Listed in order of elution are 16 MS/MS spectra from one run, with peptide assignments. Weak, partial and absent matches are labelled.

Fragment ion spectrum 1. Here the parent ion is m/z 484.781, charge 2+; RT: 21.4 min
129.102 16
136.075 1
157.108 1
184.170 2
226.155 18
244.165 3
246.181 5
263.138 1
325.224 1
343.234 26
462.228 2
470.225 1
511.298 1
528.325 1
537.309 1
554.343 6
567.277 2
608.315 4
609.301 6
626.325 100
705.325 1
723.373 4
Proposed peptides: {"RPISGDPKV": "fairly high, 90%"}
Chemical formula: C42H73N13O13
Calculated monoisotopic mass: 967.5451 Da
Matched intensity: 82%
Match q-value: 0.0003
Interpreted peaks:
  246.181 y2 +KV
  343.234 y3 +P
  511.298 b5
  626.325 b6 +D
  723.373 b7 +P
  325.224 y3-H2O
  608.315 b6-H2O
  609.301 b6-NH3
  226.155 int PK
  470.225 int PISGD
  567.277 int PISGDP

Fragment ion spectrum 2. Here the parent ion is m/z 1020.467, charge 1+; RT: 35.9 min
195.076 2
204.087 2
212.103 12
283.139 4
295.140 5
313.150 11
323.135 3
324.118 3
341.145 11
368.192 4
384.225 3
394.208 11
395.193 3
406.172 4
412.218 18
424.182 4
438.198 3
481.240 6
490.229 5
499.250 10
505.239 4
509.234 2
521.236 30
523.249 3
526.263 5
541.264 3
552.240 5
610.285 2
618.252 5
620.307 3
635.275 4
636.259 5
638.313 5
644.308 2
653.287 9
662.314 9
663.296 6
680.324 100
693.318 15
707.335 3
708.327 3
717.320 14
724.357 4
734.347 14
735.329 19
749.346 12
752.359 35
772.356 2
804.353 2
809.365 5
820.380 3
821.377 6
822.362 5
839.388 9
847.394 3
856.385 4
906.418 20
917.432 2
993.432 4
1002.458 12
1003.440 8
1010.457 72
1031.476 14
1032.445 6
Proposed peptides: {"NPEPNTVSY": "high, 99%"}
Chemical formula: C44H65N11O17
Calculated monoisotopic mass: 1019.4560 Da
Matched intensity: 55%
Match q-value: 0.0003
Interpreted peaks:
  680.324 y6
  809.365 y7 +E
  906.418 y8 +P
  212.103 b2 +NP
  341.145 b3 +E
  438.198 b4 +P
  552.240 b5 +N
  653.287 b6 +T
  752.359 b7 +V
  839.388 b8 +S
  662.314 y6-H2O
  663.296 y6-NH3
  635.275 b6-H2O
  636.259 b6-NH3
  734.347 b7-H2O
  735.329 b7-NH3
  821.377 b8-H2O
  822.362 b8-NH3
  313.150 a3
  724.357 a7
  1002.458 precursor-H2O
  1003.440 precursor-NH3
  412.218 int PNTV
  499.250 int PNTVS
  638.313 int PEPNTV

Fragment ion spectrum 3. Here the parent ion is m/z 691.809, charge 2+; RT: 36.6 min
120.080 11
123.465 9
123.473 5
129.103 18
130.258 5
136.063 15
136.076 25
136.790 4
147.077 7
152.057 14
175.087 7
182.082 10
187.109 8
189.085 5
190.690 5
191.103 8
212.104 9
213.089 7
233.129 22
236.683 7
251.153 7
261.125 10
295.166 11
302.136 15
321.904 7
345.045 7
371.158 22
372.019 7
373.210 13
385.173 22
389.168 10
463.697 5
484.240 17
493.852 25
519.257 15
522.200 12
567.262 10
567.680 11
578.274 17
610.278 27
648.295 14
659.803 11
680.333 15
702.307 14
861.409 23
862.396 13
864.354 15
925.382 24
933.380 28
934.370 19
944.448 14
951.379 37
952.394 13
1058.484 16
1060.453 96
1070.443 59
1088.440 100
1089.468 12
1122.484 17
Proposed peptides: {"YPNM(+15.99)GGVESHIY": "high, 99%"}
Chemical formula: C61H87N15O20S
Calculated monoisotopic mass: 1381.5973 Da
Matched intensity: 60%
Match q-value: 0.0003
Interpreted peaks:
  182.082 y1 +Y
  295.166 y2 +I
  519.257 y4 +SH
  648.295 y5 +E
  861.409 y8 +GGV
  1122.484 y10 +NM(+15.99)
  610.278 y11++ +P
  261.125 b2 +YP
  522.200 b4 +NM(+15.99)
  864.354 b8
  951.379 b9 +S
  1088.440 b10 +H
  944.448 y9-CH4SO
  1058.484 y10-CH4SO
  578.274 y11-CH4SO++
  933.380 b9-H2O
  934.370 b9-NH3
  1070.443 b10-H2O
  233.129 a2
  1060.453 a10
  659.803 precursor-CH4SO++
  212.104 int PN
  136.076 Y immonium

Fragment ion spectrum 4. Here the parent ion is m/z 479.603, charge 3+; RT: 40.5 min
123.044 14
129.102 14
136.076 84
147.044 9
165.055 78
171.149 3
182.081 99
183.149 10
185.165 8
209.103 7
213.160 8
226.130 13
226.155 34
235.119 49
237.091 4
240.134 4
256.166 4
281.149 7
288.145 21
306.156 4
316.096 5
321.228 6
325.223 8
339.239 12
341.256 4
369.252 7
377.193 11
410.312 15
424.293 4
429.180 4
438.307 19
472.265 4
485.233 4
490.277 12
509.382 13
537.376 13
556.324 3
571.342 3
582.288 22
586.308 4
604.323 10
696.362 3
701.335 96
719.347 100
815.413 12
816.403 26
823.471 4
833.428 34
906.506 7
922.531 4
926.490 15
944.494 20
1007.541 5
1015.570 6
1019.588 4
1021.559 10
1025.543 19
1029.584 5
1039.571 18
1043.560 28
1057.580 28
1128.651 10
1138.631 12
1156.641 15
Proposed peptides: {"HPAAINDPKIVVY": "high, 99%"}
Chemical formula: C67H105N17O18
Calculated monoisotopic mass: 1435.7823 Da
Matched intensity: 68%
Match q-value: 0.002
Interpreted peaks:
  182.081 y1 +Y
  281.149 y2 +V
  235.119 b2 +HP
  306.156 b3 +A
  377.193 b4 +A
  490.277 b5 +I
  604.323 b6 +N
  719.347 b7 +D
  816.403 b8 +P
  944.494 b9 +K
  1057.580 b10 +I
  1156.641 b11 +V
  288.145 b3-H2O
  472.265 b5-H2O
  586.308 b6-H2O
  701.335 b7-H2O
  926.490 b9-H2O
  1039.571 b10-H2O
  1138.631 b11-H2O
  1029.584 a10
  1128.651 a11
  185.165 int IV-CO
  213.160 int IV
  226.155 int PK
  240.134 int PAA
  256.166 int AAI
  339.239 int PKI
  341.256 int KIV
  438.307 int PKIV
  537.376 int PKIVV
  582.288 int PAAIND
  136.076 Y immonium

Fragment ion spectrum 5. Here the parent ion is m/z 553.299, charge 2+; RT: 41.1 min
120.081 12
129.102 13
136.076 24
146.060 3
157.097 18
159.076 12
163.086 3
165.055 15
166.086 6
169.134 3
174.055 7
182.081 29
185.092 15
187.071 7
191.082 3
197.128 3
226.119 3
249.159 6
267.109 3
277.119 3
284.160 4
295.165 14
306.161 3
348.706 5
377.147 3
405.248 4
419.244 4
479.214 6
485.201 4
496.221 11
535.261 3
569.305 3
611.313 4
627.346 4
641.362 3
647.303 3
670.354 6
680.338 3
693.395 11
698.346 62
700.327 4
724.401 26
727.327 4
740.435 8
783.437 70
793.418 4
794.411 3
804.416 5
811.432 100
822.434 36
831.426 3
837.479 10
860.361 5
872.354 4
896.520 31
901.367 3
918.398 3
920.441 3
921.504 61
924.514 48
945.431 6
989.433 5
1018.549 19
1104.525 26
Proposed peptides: {"SPVEREILY": "high, 99%"}
Chemical formula: C50H80N12O16
Calculated monoisotopic mass: 1104.5815 Da
Matched intensity: 71%
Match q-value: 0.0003
Interpreted peaks:
  182.081 y1 +Y
  295.165 y2 +L
  693.395 y5 +REI
  822.434 y6 +E
  921.504 y7 +V
  1018.549 y8 +P
  185.092 b2 +SP
  284.160 b3 +V
  569.305 b5 +ER
  698.346 b6 +E
  811.432 b7 +I
  924.514 b8 +L
  680.338 b6-H2O
  793.418 b7-H2O
  794.411 b7-NH3
  157.097 a2
  670.354 a6
  783.437 a7
  896.520 a8
  169.134 int PV-CO
  197.128 int PV
  611.313 int PVERE
  724.401 int PVEREI
  136.076 Y immonium

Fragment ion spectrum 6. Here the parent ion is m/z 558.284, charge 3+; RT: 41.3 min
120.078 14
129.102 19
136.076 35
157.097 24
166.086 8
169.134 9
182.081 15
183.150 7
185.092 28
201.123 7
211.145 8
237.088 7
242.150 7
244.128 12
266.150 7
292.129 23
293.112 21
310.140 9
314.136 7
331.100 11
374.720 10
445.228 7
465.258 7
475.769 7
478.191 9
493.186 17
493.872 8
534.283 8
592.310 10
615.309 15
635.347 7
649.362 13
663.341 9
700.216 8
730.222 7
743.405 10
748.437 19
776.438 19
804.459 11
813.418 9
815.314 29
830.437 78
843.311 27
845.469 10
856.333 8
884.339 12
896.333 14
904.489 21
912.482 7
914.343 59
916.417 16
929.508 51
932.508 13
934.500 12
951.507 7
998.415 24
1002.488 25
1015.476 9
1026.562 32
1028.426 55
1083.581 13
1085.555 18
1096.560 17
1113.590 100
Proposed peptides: {"APPAPSAPNSAPSNLGPQ": "low, 60%", "something unlisted": "low, 40%"}
Interpreted peaks:
  244.128 y2 +PQ
  615.309 y6
  266.150 b3 +APP
  592.310 b7

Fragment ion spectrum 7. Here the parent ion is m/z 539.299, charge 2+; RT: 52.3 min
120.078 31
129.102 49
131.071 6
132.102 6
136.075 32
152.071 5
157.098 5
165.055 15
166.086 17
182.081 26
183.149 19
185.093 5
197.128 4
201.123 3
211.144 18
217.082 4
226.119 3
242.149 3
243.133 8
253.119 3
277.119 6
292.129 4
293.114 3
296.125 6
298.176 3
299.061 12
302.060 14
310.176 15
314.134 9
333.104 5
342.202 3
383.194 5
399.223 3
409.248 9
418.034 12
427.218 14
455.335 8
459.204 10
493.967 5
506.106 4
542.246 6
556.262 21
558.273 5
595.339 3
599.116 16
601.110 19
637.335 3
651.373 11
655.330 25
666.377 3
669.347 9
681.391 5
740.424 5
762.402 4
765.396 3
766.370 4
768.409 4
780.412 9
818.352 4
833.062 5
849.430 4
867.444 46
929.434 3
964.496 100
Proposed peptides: {"LPSEIEVKY": "high, 99%"}
Chemical formula: C50H80N10O16
Calculated monoisotopic mass: 1076.5754 Da
Matched intensity: 57%
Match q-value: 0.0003
Interpreted peaks:
  182.081 y1 +Y
  310.176 y2 +K
  409.248 y3 +V
  651.373 y5 +IE
  780.412 y6 +E
  867.444 y7 +S
  964.496 y8 +P
  211.144 b2 +LP
  298.176 b3 +S
  427.218 b4 +E
  669.347 b6 +IE
  768.409 b7 +V
  762.402 y6-H2O
  849.430 y7-H2O
  183.149 a2
  399.223 a4
  740.424 a7
  157.098 int PS-CO
  185.093 int PS
  217.082 int SE
  243.133 int EI
  296.125 int PSE-H2O
  314.134 int PSE
  342.202 int IEV
  556.262 int PSEIE
  655.330 int PSEIEV
  136.075 Y immonium

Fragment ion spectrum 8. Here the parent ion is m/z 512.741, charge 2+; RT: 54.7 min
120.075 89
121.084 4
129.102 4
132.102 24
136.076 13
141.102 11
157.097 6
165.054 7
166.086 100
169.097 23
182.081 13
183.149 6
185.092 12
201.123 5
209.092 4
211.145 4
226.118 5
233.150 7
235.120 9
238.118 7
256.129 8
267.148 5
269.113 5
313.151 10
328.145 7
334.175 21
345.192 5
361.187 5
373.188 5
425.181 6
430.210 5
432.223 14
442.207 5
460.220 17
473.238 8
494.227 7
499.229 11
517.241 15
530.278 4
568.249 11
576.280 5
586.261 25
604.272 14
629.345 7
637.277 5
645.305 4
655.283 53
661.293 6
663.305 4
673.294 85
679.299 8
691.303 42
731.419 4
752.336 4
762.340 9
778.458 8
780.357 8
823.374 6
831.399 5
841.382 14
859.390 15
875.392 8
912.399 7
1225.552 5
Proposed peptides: {"SPAGFGSSPAF": "high, 98%"}
Chemical formula: C47H65N11O15
Calculated monoisotopic mass: 1023.4662 Da
Matched intensity: 55%
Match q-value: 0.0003
Interpreted peaks:
  166.086 y1 +F
  334.175 y3 +PA
  185.092 b2 +SP
  256.129 b3 +A
  313.151 b4 +G
  460.220 b5 +F
  517.241 b6 +G
  604.272 b7 +S
  691.303 b8 +S
  859.390 b10 +PA
  238.118 b3-H2O
  442.207 b5-H2O
  499.229 b6-H2O
  586.261 b7-H2O
  673.294 b8-H2O
  841.382 b10-H2O
  157.097 a2
  432.223 a5
  576.280 a7
  663.305 a8
  831.399 a10
  141.102 int PA-CO
  169.097 int PA
  226.118 int PAG
  373.188 int PAGF
  430.210 int PAGFG

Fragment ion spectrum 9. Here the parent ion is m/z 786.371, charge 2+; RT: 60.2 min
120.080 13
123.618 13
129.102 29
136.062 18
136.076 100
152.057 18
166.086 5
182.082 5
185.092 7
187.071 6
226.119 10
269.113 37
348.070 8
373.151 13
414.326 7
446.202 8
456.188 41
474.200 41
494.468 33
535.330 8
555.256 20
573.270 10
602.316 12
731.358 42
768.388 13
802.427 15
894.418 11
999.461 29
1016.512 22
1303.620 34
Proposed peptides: {"(-17.03)-QFNTVSKLDTGEYS": "fairly high, 90%"}
Chemical formula: C69H102N16O26
Calculated monoisotopic mass: 1570.7151 Da
Matched intensity: 61%
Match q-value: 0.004
Interpreted peaks:
  269.113 y2 +YS
  999.461 y9
  373.151 b3 +(-17.03)-QFN
  474.200 b4 +T
  573.270 b5 +V
  1016.512 b9
  1303.620 b12 +TGE
  894.418 y8-H2O
  456.188 b4-H2O
  555.256 b5-H2O
  446.202 a4
  187.071 int GE
  120.080 F immonium
  136.076 Y immonium

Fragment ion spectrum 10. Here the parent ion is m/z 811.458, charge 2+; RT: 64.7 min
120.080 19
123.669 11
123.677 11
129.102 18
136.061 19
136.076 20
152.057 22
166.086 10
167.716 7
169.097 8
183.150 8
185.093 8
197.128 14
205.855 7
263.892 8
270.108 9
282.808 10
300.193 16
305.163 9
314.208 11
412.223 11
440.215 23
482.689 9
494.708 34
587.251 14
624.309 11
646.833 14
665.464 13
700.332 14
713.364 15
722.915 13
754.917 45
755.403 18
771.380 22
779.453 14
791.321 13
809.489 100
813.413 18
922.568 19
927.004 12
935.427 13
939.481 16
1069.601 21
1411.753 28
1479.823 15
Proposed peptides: {"IPDGGLM(+15.99)LPLREPVV": "high, 99%"}
Chemical formula: C73H124N18O21S
Calculated monoisotopic mass: 1620.8909 Da
Matched intensity: 44%
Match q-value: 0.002
Interpreted peaks:
  314.208 y3 +PVV
  809.489 y7
  922.568 y8 +L
  1069.601 y9 +M(+15.99)
  1411.753 y13
  754.917 y14++ +P
  440.215 b5
  700.332 b7 +LM(+15.99)
  813.413 b8 +L
  722.915 y14-CH4SO++
  183.150 a2
  779.453 precursor-CH4SO++
  270.108 int PDG
  587.251 int PDGGLM(+15.99)

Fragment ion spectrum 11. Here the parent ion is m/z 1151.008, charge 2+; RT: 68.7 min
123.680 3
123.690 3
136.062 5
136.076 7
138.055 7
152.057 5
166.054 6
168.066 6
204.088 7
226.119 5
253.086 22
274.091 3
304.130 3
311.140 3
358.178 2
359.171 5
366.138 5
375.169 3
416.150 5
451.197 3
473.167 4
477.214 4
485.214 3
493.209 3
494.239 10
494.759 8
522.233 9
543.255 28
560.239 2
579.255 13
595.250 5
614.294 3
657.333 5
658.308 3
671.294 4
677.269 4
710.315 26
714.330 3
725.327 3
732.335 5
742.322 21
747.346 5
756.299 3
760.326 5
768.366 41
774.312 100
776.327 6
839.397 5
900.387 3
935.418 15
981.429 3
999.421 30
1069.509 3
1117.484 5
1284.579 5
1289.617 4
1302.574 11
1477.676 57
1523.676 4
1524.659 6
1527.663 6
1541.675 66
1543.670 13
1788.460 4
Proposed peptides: {"FGYGYTAPPYGQPQPGFGYSM(+15.99)": "fairly high, 90%"}
Chemical formula: C109H141N23O31S
Calculated monoisotopic mass: 2299.9885 Da
Matched intensity: 70%
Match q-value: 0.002
Interpreted peaks:
  166.054 y1 +M(+15.99)
  253.086 y2 +S
  416.150 y3 +Y
  473.167 y4 +G
  677.269 y6 +GF
  774.312 y7 +P
  999.421 y9 +PQ
  1541.675 y14
  760.326 b7
  1117.484 b10 +PPY
  1302.574 b12 +GQ
  1527.663 b14 +PQ
  710.315 y7-CH4SO
  756.299 y7-H2O
  935.418 y9-CH4SO
  981.429 y9-H2O
  1477.676 y14-CH4SO
  1523.676 y14-H2O
  1524.659 y14-NH3
  671.294 b6-H2O
  742.322 b7-H2O
  1284.579 b12-H2O
  732.335 a7
  226.119 int QP
  358.178 int PPY
  359.171 int PGFG
  522.233 int PGFGY
  543.255 int PPYGQ
  136.076 Y immonium

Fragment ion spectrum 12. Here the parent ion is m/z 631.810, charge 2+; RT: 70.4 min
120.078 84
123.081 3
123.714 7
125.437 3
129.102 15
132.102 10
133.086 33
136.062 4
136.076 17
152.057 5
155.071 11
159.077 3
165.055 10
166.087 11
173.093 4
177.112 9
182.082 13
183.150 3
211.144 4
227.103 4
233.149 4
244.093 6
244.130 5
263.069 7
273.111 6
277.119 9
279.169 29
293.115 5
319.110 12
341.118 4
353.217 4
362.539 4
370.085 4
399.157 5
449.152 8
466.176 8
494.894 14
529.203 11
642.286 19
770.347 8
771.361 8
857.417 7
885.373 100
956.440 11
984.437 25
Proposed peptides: {"HFDELQDVFL": "high, 99%"}
Chemical formula: C59H83N13O18
Calculated monoisotopic mass: 1261.5979 Da
Matched intensity: 37%
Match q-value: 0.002
Interpreted peaks:
  132.102 y1 +L
  279.169 y2 +F
  529.203 b4
  642.286 b5 +L
  770.347 b6 +Q
  885.373 b7 +D
  984.437 b8 +V
  956.440 a8

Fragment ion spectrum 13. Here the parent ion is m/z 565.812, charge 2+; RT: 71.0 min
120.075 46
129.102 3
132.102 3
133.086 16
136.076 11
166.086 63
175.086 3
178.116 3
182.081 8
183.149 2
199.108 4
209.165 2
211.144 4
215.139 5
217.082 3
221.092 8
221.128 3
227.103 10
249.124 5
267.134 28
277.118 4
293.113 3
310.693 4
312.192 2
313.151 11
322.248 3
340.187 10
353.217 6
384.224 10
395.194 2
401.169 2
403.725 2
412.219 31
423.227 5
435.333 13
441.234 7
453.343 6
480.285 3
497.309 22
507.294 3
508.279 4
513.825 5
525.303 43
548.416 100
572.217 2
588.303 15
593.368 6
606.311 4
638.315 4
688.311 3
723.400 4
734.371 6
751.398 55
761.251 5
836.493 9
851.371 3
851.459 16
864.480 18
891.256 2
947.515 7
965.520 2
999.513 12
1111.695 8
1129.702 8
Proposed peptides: {"IPTNVPELTF": "high, 99%"}
Chemical formula: C53H83N11O16
Calculated monoisotopic mass: 1129.6019 Da
Matched intensity: 51%
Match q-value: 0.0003
Interpreted peaks:
  166.086 y1 +F
  267.134 y2 +T
  606.311 y5 +PEL
  211.144 b2 +IP
  312.192 b3 +T
  525.303 b5 +NV
  751.398 b7 +PE
  864.480 b8 +L
  249.124 y2-H2O
  588.303 y5-H2O
  999.513 y9-H2O
  507.294 b5-H2O
  508.279 b5-NH3
  734.371 b7-NH3
  947.515 b9-H2O
  183.149 a2
  497.309 a5
  723.400 a7
  836.493 a8
  313.151 int PTN
  340.187 int PEL
  412.219 int PTNV
  441.234 int PELT
  638.315 int PTNVPE

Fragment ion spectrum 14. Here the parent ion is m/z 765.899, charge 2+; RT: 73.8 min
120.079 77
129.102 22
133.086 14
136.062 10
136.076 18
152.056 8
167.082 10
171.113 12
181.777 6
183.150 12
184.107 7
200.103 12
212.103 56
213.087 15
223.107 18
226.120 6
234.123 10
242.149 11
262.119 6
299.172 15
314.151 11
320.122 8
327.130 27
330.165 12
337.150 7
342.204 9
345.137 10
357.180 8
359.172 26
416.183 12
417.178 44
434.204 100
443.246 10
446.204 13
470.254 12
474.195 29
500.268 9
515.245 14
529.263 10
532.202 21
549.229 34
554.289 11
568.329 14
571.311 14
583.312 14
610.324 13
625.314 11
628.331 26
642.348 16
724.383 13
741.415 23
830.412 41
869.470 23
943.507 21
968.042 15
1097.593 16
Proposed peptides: {"VAQTDLLQIDPNFG": "high, 99%"}
Chemical formula: C68H107N17O23
Calculated monoisotopic mass: 1529.7726 Da
Matched intensity: 67%
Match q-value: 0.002
Interpreted peaks:
  223.107 y2 +FG
  337.150 y3 +N
  434.204 y4 +P
  549.229 y5 +D
  171.113 b2 +VA
  299.172 b3 +Q
  515.245 b5 +TD
  628.331 b6 +L
  741.415 b7 +L
  869.470 b8 +Q
  1097.593 b10 +ID
  320.122 y3-NH3
  417.178 y4-NH3
  532.202 y5-NH3
  610.324 b6-H2O
  724.383 b7-NH3
  184.107 int PN-CO
  200.103 int AQ
  212.103 int PN
  213.087 int DP
  234.123 int NF-CO
  242.149 int LQ
  262.119 int NF
  327.130 int DPN
  330.165 int TDL
  342.204 int DLL
  359.172 int PNF
  443.246 int TDLL
  474.195 int DPNF
  120.079 F immonium

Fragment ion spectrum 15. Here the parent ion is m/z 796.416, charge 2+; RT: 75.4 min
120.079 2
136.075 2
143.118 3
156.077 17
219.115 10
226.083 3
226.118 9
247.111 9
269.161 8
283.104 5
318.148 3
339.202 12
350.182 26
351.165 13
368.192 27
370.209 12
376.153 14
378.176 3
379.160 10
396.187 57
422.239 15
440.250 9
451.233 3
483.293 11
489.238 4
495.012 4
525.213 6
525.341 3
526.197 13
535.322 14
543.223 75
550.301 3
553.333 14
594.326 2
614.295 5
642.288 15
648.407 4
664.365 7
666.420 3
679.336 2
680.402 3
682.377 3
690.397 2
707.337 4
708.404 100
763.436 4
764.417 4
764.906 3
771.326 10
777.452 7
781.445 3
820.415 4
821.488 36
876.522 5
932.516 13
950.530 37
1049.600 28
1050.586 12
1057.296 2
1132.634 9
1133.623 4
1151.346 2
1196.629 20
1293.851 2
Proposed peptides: {"(-17.03)-QNGIM(+15.99)VELPQLTIH": "high, 99%"}
Chemical formula: C70H114N18O22S
Calculated monoisotopic mass: 1590.8076 Da
Matched intensity: 80%
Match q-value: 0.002
Interpreted peaks:
  156.077 y1 +H
  269.161 y2 +I
  370.209 y3 +T
  483.293 y4 +L
  708.404 y6 +PQ
  821.488 y7 +L
  950.530 y8 +E
  1049.600 y9 +V
  1196.629 y10 +M(+15.99)
  226.083 b2 +(-17.03)-QN
  283.104 b3 +G
  396.187 b4 +I
  543.223 b5 +M(+15.99)
  642.288 b6 +V
  771.326 b7 +E
  594.326 y5-NH3
  690.397 y6-H2O
  932.516 y8-H2O
  1132.634 y10-CH4SO
  378.176 b4-H2O
  379.160 b4-NH3
  525.213 b5-H2O
  526.197 b5-NH3
  707.337 b7-CH4SO
  820.415 b8-CH4SO
  368.192 a4
  614.295 a6
  764.417 precursor-CH4SO++
  219.115 int M(+15.99)V-CO
  226.118 int PQ
  247.111 int M(+15.99)V
  318.148 int GIM(+15.99)
  339.202 int LPQ
  376.153 int M(+15.99)VE
  440.250 int PQLT
  489.238 int IM(+15.99)VE
  553.333 int PQLTI

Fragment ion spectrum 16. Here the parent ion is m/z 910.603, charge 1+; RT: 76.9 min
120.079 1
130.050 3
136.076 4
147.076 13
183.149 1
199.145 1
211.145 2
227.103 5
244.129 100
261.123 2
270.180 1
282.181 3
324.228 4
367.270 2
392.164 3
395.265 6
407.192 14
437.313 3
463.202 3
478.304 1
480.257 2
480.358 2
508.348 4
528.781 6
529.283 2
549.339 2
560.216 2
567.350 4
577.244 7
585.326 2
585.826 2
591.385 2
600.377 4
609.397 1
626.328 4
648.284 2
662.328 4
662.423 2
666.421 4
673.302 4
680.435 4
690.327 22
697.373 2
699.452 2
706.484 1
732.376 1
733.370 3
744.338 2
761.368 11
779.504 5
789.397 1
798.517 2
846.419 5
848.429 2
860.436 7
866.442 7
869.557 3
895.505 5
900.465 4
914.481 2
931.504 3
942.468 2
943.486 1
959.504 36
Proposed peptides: {"LPALITAVL": "fairly high, 90%"}
Chemical formula: C44H79N9O11
Calculated monoisotopic mass: 909.5899 Da
Matched intensity: 9%
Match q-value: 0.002
Interpreted peaks:
  211.145 b2 +LP
  282.181 b3 +A
  395.265 b4 +L
  508.348 b5 +I
  609.397 b6 +T
  680.435 b7 +A
  779.504 b8 +V
  591.385 b6-H2O
  662.423 b7-H2O
  183.149 a2
  367.270 a4
  480.358 a5

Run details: The sample was taken from Homo sapiens. Cryomilled cell lysis, HLA-I immunoaffinity purification with W6/32, acid elution, RP-HPLC fractionation pooled into 9 pools, iRT peptides spiked; DDA LC-MS/MS on Q Exactive Plus. Conditions of this sample: strain: C1R.B*35:01; material: B-lymphoblastoid cells; genotype: transfected with HLA-B*35:01; treatment: uninfected; extract: HLA class I peptides immunopurified with W6/32 antibody; fraction: pool 8. Protease: none.